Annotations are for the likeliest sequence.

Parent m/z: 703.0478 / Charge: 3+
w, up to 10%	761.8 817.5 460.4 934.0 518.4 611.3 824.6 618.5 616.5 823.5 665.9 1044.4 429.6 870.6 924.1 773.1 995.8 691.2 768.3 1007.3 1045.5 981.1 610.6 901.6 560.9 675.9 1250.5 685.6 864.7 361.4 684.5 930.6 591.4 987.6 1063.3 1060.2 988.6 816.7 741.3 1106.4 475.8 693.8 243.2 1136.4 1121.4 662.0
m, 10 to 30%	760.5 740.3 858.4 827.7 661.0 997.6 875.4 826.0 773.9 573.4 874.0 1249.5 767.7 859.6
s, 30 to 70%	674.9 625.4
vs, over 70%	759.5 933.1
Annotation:
- y3, 361.4
- y4, 460.4
- y5, 573.4
- y7, 759.5
- y8, 858.4
- y9, 987.6
- y14 2+, 761.8
- y15 2+, 826.0
- y16 2+, 875.4
- y17 2+, 933.1
- y18 2+, 997.6
- b2, 243.2
- b8 2+, 475.8
- b10 2+, 560.9
- b11, 1249.5
- b11 2+, 625.4
- b12 2+, 674.9
- b14 2+, 767.7
- b15 2+, 824.6
- b16 2+, 874.0
- b17 2+, 930.6
- b18 2+, 981.1
- y6-H2O, 684.5
- b11-H2O 2+ or y17-H2O 3+, 616.5
- b7-H2O or y15-NH3 2+, 817.5
- y7 isotope, 760.5
- y8 isotope, 859.6
- b11 isotope, 1250.5
What it could be:
1) LEDVQLHDLGEVGEIVITK	99%
Formula: C93H155N23O32; Theoretical neutral mass: 2106.1208 Da; Backbone bonds with an ion: 14 of 18; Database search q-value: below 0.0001

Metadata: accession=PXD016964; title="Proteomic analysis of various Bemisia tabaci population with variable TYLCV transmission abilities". The sample originates from Bemisia tabaci. Conditions of this sample: material: whole adult insects; medium: cotton seedlings. Enzymatic digestion was performed using trypsin. MS instrument: LTQ Orbitrap Velos. Expect fragment mass errors of up to 0.5 m/z.